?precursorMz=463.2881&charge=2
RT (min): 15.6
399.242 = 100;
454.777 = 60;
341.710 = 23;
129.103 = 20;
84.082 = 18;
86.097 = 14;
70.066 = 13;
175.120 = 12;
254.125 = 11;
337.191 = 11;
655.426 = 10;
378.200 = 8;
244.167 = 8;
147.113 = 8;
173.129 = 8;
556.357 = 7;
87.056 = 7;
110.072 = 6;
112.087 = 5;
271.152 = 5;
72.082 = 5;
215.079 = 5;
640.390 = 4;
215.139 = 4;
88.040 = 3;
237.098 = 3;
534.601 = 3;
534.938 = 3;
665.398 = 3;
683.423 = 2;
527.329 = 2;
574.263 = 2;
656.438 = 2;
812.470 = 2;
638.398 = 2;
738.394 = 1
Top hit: NRVVGRPK
Estimated confidence: fairly high, 95%
Formula: C39H72N16O10
Calculated monoisotopic mass: 924.5617 Da
Intensity explained: 50%
Neutral mass: 924.562 Da
Peak annotations:
ion	m/z
imm(P)	70.066
imm(V)	72.082
imm(K-NH3)	84.082
a1	87.056
imm(R-NH3)	112.087
y1-H2O	129.103
y1	147.113
y2	244.167
b2-NH3	254.125
b2	271.152
b6++	341.710
precursor-NH3++	454.777
y5	556.357
y6-NH3	638.398
y6	655.426

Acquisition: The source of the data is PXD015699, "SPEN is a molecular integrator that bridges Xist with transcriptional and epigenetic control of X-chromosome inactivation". The analysed material came from Mus musculus. Experimental condition: material: nuclear extract; extract: GFP-trap immunoprecipitate. Digestion: trypsin. MS2 spectra: HCD, acquired on Q Exactive HF-X.